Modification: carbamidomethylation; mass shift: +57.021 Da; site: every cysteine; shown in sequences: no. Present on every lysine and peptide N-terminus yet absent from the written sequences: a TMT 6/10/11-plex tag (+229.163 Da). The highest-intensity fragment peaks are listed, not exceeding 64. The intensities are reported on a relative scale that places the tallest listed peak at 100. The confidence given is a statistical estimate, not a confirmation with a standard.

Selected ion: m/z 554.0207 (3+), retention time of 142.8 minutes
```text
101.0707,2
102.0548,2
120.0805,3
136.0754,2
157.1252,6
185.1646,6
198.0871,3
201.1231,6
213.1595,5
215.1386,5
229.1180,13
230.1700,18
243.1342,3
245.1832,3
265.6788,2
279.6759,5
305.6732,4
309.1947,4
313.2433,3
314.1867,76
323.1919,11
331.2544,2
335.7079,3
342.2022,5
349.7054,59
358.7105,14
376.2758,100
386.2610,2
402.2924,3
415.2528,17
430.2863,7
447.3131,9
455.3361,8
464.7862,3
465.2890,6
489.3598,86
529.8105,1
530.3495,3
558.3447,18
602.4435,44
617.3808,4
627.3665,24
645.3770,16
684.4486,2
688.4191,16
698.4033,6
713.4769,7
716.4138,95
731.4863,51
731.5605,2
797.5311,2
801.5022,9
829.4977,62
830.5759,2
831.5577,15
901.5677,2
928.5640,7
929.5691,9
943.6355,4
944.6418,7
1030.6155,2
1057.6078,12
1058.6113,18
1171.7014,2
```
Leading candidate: LNM[Oxidation]ILVQ[Deamidated]ILK
Match confidence: 98%
Modified residues: oxidation on M3 and deamidation on Q7
Calculated mass: 1659.0410 Da
Backbone bonds with an ion: 5 of 9
Residues whose order the peaks leave open: L1-I4, L5-V6
Annotated peaks: 230.1700 tag ion, 245.1832 y2++, 342.2022 internal-LVQ[Deamidated], 376.2758 y1, 489.3598 y2, 602.4435 y3, 713.4769 y4-H2O, 731.4863 y4, 901.5677 a6, 929.5691 b6, 943.6355 y6, 1030.6155 a7, 1058.6113 b7, 1171.7014 b8

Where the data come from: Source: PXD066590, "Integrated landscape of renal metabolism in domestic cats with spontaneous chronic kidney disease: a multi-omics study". The material is from Felis catus. Sample details: material: kidney medulla. enzyme=trypsin. The data come from Orbitrap Fusion Lumos.